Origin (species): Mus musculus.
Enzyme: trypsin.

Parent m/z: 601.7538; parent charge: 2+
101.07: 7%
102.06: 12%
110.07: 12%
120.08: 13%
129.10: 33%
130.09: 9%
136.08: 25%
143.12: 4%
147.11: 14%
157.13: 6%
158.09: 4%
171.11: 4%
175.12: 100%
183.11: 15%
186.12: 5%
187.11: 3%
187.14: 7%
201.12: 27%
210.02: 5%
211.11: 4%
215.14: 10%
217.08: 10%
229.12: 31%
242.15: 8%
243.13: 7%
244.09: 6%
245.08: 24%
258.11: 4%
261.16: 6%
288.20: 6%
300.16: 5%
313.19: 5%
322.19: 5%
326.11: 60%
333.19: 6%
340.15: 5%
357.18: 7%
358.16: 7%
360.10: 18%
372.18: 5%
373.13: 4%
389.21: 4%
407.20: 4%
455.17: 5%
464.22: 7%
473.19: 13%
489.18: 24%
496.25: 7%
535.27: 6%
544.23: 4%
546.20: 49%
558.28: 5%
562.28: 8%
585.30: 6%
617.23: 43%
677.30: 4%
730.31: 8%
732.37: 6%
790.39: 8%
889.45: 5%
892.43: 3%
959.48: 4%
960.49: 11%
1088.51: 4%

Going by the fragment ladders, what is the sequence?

Precursor m/z 601.7538, charge 2+, neutral mass 1201.493 Da.

The y-ion series, read from the C-terminus, with a start of 19.018 (water plus a proton):
y1 175.12: +156.10 = R
y2 326.11: +150.99 = C(+47.98)
y3 489.18: +163.07 = Y
y4 546.20: +57.02 = G
y5 617.23: +71.03 = A
y6 730.31: +113.08 = L/I
Last y -> MH+ (whole peptide): 472.19 = unidentified residues

b series read N-terminus first; origin at a proton (1.007):
b2 229.12: +228.11 = perhaps D + L/I, or E + V, or M + P (order unknown)
b3 358.16: +129.04 = E
b4 473.19: +115.03 = D

Together the steps give [228.11]EDLAGYC(+47.98)R, with each open stretch written as its mass. Leu and Ile weigh the same, so both are written L.

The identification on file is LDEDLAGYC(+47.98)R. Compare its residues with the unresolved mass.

LD weighs 228.111, for the gap of 228.11.
Whole peptide: calculated 1201.492 Da, measured 1201.493.

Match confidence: 90%
Fragment matches:
| m/z | ion |
|---|---|
| 102.06 | imm. E |
| 136.08 | imm. Y |
| 158.09 | y1-NH3 |
| 175.12 | y1 |
| 201.12 | a2 |
| 211.11 | b2-H2O |
| 217.08 | int DE-CO |
| 229.12 | b2 |
| 242.15 | int LAG |
| 245.08 | int DE |
| 300.16 | int DLA |
| 326.11 | y2 |
| 340.15 | b3-H2O |
| 357.18 | int DLAG |
| 358.16 | b3 |
| 360.10 | int DED |
| 455.17 | b4-H2O |
| 473.19 | b4 |
| 489.18 | y3 |
| 546.20 | y4 |
| 617.23 | y5 |
| 730.31 | y6 |